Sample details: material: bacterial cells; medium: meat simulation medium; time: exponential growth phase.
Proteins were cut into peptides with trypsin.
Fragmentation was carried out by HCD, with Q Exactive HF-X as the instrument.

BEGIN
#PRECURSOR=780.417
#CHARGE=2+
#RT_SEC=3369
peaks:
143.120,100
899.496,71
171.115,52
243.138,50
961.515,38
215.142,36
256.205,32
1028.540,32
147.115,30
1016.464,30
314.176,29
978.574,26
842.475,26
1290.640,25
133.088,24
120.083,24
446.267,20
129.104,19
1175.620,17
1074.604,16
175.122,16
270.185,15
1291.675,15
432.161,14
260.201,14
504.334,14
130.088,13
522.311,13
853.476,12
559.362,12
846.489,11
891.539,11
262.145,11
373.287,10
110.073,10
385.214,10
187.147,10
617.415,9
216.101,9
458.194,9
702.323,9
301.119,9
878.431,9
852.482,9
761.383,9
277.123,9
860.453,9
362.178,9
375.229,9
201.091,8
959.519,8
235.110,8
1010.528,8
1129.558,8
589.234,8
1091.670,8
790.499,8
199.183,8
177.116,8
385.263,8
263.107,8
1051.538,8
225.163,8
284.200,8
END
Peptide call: GIVDFEGPADIALDK
Reliability: 99%
Formula: C70H110N16O24 | Theoretical neutral mass: 1558.7879 Da | Share of listed intensity explained: 43% | Bonds covered: 10 of 14 | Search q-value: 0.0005
Peak identities:
147.115: y1
262.145: y2
375.229: y3
446.267: y4
842.475: y8
899.496: y9
1028.540: y10
1175.620: y11
1290.640: y12
171.115: b2
270.185: b3
385.214: b4
129.104: y1-H2O
130.088: y1-NH3
1010.528: y10-H2O
143.120: a2
362.178: int VDF
120.083: imm(F)